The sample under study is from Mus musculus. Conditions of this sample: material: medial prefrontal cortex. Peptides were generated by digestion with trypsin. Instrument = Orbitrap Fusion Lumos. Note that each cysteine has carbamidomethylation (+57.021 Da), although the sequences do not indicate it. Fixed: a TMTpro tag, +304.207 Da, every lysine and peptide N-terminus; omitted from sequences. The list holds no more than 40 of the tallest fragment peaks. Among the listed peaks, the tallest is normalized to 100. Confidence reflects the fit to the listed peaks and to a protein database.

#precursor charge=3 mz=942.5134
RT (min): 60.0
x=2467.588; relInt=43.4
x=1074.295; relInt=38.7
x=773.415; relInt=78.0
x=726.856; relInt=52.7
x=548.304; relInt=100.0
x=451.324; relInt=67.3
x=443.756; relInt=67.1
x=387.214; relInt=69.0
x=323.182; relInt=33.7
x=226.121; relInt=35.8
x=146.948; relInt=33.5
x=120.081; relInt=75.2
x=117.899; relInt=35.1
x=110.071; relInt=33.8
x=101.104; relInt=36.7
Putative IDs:
1. ENPQLLDAGITGYFFFQEK 60%
2. something unlisted 40%
Measured neutral mass: 2824.518 Da
Matched peaks: imm(F) 120.081, int(PQ) 226.121, y_1 451.324, b_2 548.304, b_4 773.415